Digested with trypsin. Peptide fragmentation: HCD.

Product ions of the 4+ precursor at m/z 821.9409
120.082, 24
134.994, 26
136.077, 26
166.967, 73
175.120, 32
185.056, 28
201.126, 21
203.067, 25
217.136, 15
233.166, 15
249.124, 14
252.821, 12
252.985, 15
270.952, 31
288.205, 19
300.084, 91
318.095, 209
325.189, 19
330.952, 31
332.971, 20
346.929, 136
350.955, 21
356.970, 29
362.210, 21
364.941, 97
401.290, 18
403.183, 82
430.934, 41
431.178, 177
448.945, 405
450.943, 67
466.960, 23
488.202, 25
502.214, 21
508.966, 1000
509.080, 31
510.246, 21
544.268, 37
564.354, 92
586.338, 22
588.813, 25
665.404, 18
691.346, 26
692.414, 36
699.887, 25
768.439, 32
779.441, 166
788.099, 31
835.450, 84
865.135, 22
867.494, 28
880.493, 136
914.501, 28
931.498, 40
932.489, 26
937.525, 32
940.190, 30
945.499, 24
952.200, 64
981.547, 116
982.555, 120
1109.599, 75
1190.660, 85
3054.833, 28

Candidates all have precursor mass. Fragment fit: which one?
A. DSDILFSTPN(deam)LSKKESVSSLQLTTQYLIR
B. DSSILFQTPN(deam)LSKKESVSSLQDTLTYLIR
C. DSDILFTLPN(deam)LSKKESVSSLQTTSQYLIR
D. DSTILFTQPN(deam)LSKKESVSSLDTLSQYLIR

Answer: C

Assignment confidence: 95%
Assignments: 318.095 -> b3 | 431.178 -> b4 | 779.441 -> y6 | 880.493 -> y7 | 982.555 -> y8 13C | 981.547 -> y8 | 564.354 -> y4 | 300.084 -> b3-H2O | 1190.660 -> y21++ | 403.183 -> a4 | 1109.599 -> y9 | 952.200 -> y25+++ | 544.268 -> b5 | 692.414 -> y5 | 175.120 -> y1 | 914.501 -> y24+++ | 185.056 -> b2-H2O | 136.077 -> immonium Y | 203.067 -> b2 | 120.082 -> immonium F | 362.210 -> int LFT | 288.205 -> y2 | 401.290 -> y3